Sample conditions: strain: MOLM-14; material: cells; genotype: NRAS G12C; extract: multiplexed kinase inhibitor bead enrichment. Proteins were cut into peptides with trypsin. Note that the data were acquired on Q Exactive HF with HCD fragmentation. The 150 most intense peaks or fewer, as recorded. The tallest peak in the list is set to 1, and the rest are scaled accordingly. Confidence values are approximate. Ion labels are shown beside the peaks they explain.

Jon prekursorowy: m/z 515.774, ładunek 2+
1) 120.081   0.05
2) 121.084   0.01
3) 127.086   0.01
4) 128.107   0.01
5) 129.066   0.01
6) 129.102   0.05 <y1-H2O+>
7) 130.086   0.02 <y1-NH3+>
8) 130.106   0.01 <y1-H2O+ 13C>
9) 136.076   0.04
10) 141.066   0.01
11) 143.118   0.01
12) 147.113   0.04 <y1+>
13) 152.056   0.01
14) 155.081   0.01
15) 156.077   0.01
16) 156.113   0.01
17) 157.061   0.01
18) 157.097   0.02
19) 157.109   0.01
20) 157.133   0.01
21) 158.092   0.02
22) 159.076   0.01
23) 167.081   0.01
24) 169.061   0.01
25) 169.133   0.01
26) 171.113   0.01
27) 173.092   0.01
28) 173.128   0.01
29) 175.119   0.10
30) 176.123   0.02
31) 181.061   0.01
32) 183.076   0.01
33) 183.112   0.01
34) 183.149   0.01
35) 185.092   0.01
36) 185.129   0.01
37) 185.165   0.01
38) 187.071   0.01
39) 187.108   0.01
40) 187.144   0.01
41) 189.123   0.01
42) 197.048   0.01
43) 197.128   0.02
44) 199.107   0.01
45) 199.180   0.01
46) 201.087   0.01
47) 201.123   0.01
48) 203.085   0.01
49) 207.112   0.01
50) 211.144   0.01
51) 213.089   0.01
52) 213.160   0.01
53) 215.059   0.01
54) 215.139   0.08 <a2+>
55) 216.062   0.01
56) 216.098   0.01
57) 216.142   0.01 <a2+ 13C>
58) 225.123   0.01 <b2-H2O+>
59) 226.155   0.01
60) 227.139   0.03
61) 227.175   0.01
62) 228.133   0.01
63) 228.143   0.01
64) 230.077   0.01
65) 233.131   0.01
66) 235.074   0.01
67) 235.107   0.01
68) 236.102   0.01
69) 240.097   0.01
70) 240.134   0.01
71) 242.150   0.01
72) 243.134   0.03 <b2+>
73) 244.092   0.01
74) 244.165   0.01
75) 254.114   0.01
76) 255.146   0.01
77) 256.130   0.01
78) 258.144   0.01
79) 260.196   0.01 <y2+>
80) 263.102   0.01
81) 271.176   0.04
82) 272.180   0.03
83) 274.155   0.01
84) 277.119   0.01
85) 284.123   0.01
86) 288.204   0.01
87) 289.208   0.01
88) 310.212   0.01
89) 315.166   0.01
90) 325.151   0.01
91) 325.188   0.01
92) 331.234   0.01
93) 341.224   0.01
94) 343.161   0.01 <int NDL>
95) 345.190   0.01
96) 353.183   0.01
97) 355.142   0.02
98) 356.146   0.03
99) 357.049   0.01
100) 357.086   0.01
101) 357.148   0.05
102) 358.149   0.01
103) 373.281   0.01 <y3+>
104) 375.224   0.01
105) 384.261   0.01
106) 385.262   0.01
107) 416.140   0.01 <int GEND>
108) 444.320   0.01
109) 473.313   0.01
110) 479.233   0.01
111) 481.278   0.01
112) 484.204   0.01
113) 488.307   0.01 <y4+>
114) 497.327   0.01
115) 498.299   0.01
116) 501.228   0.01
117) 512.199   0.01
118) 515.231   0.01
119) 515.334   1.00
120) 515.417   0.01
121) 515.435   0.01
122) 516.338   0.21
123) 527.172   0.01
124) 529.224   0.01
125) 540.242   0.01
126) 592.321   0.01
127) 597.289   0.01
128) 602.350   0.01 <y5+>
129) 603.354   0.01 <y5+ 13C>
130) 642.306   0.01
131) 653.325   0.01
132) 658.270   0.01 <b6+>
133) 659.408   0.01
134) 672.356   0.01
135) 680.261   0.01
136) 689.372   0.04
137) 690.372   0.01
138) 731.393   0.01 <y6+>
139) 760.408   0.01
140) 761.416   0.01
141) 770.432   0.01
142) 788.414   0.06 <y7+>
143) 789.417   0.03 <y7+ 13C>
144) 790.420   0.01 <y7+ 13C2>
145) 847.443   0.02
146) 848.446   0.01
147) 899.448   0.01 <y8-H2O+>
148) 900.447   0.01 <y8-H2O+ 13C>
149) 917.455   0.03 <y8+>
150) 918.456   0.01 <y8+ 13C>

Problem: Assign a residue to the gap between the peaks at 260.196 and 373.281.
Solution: Subtraction gives 113.085, which matches the residue mass of leucine or isoleucine (L/I) (113.084).

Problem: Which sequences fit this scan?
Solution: LEGENDLLK
Probability: 99%
Next best: none in contention

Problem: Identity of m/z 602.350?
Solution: The signal at m/z 602.350 is annotated y5+: the last 5 residues (NDLLK), charge 1+.

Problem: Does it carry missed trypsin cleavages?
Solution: Count: 0.

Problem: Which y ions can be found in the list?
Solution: y1, y2, y3, y4, y5, y6, y7 and y8.

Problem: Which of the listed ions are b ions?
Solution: b2 and b6.